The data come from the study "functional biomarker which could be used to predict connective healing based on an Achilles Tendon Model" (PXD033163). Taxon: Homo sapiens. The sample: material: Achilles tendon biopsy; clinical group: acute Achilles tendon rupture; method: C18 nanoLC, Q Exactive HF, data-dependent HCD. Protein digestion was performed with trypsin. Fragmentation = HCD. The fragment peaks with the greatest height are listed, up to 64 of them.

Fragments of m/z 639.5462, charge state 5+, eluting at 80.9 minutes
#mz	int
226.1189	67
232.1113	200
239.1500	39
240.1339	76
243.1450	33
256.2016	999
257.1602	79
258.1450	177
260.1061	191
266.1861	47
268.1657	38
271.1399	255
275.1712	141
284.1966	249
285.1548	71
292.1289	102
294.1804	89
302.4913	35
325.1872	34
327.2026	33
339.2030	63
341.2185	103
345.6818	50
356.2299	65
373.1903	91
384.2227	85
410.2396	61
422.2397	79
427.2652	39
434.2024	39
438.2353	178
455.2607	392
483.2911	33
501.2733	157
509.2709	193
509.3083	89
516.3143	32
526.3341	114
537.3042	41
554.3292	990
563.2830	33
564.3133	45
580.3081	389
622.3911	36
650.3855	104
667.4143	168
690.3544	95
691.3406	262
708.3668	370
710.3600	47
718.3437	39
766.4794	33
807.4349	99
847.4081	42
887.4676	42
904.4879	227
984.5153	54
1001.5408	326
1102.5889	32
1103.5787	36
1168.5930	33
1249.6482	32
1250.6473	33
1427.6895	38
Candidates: {"[Carbamidomethyl]-LLGNVLVC[Carbamidomethyl]VLAHHFGKEFTPPVQAAYQK": "75%"}
Neutral mass: 3192.695 Da
Explained peaks: 275.1712 (y2) | 438.2353 (y3) | 509.2709 (y4) | 580.3081 (y5) | 708.3668 (y6) | 807.4349 (y7) | 904.4879 (y8) | 1001.5408 (y9) | 501.2733 (y9²⁺) | 1102.5889 (y10) | 1249.6482 (y11) | 284.1966 (b2) | 341.2185 (b3) | 455.2607 (b4) | 554.3292 (b5) | 667.4143 (b6) | 766.4794 (b7) | 257.1602 (y2-H2O) | 258.1450 (y2-NH3) | 563.2830 (y5-NH3) | 691.3406 (y6-NH3) | 887.4676 (y8-NH3) | 984.5153 (y9-NH3) | 266.1861 (b2-H2O) | 537.3042 (b5-NH3) | 650.3855 (b6-NH3) | 256.2016 (a2) | 427.2652 (a4) | 526.3341 (a5) | 232.1113 (VC[Carbamidomethyl]-CO internal) | 260.1061 (VC[Carbamidomethyl] internal) | 271.1399 (GNV internal) | 285.1548 (LGN internal) | 292.1289 (YQ internal) | 294.1804 (PPV internal) | 325.1872 (PVQ internal) | 327.2026 (NVL internal) | 373.1903 (LVC[Carbamidomethyl] internal) | 384.2227 (LGNV internal) | 422.2397 (PPVQ internal) | 434.2024 (QAAY internal) | 564.3133 (PPVQAA internal) | 1250.6473 (y11 M+1)